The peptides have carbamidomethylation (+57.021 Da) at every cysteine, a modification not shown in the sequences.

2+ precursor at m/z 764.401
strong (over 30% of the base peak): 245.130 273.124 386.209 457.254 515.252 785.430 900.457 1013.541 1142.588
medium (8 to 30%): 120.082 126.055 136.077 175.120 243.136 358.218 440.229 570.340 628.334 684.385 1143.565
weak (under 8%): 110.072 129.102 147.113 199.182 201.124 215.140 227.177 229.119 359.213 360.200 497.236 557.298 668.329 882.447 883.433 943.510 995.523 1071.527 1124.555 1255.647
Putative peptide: (fo)-PFLELDTNLPANR (prob. 90%)
Modified residues: formylation on the N-terminus
Elemental formula: C68H106N18O22
Share of listed intensity explained: 89%
Bonds covered: 11 of 12
Observed mass: 1526.787 Da
Order taken from the database: A11-N12
Fragment assignments: 120.082 (imm(F)), 126.055 (b1), 175.120 (y1), 201.124 (int LD-CO), 215.140 (int LE-CO), 229.119 (int LD), 243.136 (int LE), 245.130 (a2), 273.124 (b2), 358.218 (a3), 360.200 (y3), 386.209 (b3), 440.229 (y4-NH3), 457.254 (y4), 497.236 (b4-H2O), 515.252 (b4), 570.340 (y5), 628.334 (b5), 684.385 (y6), 785.430 (y7), 882.447 (y8-H2O), 883.433 (y8-NH3), 900.457 (y8), 995.523 (y9-H2O), 1013.541 (y9), 1142.588 (y10)

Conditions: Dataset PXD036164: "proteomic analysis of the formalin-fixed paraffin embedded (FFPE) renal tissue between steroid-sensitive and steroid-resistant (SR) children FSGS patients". Origin (species): Homo sapiens. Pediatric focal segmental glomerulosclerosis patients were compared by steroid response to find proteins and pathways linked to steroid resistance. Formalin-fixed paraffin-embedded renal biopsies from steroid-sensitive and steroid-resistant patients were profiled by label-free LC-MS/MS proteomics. Conditions of this sample: material: kidney biopsy, formalin-fixed paraffin-embedded; clinical group: focal segmental glomerulosclerosis (children). The proteins underwent trypsin digestion. Fragmentation: HCD; instrument: Q Exactive HF.